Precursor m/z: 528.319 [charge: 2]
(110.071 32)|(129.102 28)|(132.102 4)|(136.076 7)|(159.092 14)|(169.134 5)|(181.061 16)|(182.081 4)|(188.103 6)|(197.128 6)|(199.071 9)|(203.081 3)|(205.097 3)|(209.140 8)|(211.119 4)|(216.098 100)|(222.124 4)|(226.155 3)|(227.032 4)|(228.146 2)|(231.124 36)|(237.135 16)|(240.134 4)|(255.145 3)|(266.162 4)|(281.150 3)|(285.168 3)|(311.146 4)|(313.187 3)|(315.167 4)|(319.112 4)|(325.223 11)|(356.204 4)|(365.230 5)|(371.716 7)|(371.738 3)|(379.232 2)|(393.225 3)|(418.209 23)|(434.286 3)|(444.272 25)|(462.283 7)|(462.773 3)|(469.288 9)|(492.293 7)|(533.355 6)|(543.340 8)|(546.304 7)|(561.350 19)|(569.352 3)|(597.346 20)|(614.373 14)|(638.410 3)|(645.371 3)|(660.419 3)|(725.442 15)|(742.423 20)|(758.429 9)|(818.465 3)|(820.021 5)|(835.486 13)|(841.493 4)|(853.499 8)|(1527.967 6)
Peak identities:
132.102: y1
285.168: b2
356.204: b3
469.288: b4
597.346: b5
725.442: b6
853.499: b7
462.773: b8(2+)
313.187: y3-H2O
835.486: b7-H2O
569.352: a5
Best match: RQALQKQAL [0.90]
Modified residues: none | Chemical formula: C45H82N16O13 | Matched intensity: 14% | Cleavages seen: 7 of 8 | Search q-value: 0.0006 | Neutral mass: 1054.623 Da | Order not fixed by the main ion series: R1-Q2
Likely also present: SQVPVKHVY, 2+, precursor 528.80. Ions: y1 182.081, b2 216.098, y2 281.150, b3 315.167, y3 418.209, y4 546.304, y5 645.371, y6 742.423, y7 841.493

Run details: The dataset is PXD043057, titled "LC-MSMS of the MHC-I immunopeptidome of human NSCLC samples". The sample is from Homo sapiens. Experimental condition: material: lung tumor tissue; clinical group: non-small cell lung carcinoma; extract: MHC class I immunoprecipitation (W6/32), eluted peptides. The peptides were analyzed without enzymatic digestion. These spectra were measured on orbitrap.